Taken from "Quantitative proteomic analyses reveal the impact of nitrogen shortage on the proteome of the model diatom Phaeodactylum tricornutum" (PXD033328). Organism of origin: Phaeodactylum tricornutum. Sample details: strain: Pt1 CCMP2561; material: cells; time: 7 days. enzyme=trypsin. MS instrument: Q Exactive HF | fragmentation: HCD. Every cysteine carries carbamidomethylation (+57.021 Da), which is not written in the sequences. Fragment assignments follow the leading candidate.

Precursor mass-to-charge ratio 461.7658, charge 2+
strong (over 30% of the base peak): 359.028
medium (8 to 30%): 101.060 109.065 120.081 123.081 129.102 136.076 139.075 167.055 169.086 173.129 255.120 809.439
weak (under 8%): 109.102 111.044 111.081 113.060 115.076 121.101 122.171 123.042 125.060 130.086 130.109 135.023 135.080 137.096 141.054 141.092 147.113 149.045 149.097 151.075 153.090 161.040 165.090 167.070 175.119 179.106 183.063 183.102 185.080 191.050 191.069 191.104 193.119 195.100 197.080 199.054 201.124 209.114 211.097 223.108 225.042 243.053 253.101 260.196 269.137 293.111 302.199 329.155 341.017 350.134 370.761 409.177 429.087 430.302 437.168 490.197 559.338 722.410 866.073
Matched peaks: 147.113 [y1]; 260.196 [y2]; 430.302 [y4]; 559.338 [y5]; 722.410 [y6]; 809.439 [y7]; 201.124 [b2]; 129.102 [y1-H2O]; 130.086 [y1-NH3]; 173.129 [a2]; 136.076 [imm Y]
ID: LSYEGLLK (0.90)
PTMs: none; Formula: C43H71N9O13; Calculated monoisotopic mass: 921.5171 Da; Bond coverage: 6 of 7; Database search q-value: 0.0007; Neutral mass: 921.517 Da